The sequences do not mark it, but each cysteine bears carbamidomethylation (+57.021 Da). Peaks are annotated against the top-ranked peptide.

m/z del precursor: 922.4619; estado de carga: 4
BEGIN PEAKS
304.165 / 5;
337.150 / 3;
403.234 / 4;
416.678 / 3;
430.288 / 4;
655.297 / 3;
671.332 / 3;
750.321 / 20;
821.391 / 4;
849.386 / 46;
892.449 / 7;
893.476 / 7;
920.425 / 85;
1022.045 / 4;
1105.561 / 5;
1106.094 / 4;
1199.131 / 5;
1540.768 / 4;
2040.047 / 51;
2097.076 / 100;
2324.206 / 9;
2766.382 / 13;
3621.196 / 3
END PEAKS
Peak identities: 430.29 = y3 +RVR; 2040.05 = y18; 2097.08 = y19 +G; 2324.21 = y21 +NL; 750.32 = b7; 849.39 = b8 +V; 920.43 = b9 +A; 821.39 = a8; 304.17 = int(VFG)
Best match: RSSSCTAVAPSSTANLGPGYDVFGLALDALYDRVR (confidence 0.60) / anything else (confidence 0.40)
Measured neutral mass: 3685.818 Da

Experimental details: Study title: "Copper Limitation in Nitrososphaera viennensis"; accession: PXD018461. Species of origin: Nitrososphaera viennensis EN76. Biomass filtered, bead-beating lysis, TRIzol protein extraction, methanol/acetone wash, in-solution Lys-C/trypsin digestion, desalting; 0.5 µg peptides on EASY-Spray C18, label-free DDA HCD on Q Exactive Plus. Conditions of this sample: strain: EN76; material: cells; treatment: copper limitation (TETA chelator); time: 13 days; extract: TRIzol protein extract. The enzyme used for digestion was trypsin. The instrument used was Q Exactive Plus. Fragment m/z values are singly charged equivalents where a charge could be assigned, and as recorded otherwise.